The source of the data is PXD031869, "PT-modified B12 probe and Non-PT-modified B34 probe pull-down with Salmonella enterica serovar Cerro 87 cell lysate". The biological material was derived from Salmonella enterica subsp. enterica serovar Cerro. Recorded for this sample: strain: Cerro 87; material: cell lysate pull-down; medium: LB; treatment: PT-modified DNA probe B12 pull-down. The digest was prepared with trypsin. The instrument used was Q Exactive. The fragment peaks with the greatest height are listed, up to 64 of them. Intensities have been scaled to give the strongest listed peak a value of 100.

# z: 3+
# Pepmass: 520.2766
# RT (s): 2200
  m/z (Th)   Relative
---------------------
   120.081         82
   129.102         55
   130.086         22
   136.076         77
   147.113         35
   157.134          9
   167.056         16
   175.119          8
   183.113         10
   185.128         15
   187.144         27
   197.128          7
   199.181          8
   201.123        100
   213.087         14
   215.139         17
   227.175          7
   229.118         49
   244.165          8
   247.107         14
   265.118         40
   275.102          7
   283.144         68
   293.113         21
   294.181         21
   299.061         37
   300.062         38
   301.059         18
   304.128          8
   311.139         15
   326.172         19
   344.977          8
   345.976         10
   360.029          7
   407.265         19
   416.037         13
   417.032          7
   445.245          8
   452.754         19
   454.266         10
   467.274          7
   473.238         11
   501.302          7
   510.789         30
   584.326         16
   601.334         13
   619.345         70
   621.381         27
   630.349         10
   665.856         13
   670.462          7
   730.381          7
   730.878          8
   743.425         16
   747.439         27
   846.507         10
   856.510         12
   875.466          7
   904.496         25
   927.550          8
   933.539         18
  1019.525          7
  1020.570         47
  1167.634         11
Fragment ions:
  120.08 imm(F)
  129.10 y(1)-18
  130.09 y(1)-17
  136.08 imm(Y)
  147.11 y(1)
  201.12 a(2)
  213.09 internal PD
  229.12 b(2)
  265.12 internal EY-28
  275.10 internal EY-18
  283.14 internal YF-28
  293.11 internal EY
  294.18 y(2)
  311.14 internal YF
  326.17 internal PDL
  407.27 y(3)
  454.27 internal KPDL
  467.27 y(8)^2
  473.24 internal PDLF
  510.79 y(9)^2
  584.33 y(10)^2
  601.33 y(5)-18
  619.35 y(5)
  665.86 y(11)^2
  730.38 y(12)^2
  730.88 y(12)^2+i
  747.44 y(6)
  846.51 y(7)
  933.54 y(8)
  1019.53 b(9)-18
  1020.57 y(9)
  1167.63 y(10)
Likeliest peptide: VEYFSSVKPDLFK (99%)
PTMs: none
Chemical formula: C75H111N15O21
Theoretical neutral mass: 1557.8079 Da
Precursor error: +0.0 ppm
Matched intensity: 69%
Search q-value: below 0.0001
Observed mass: 1557.808 Da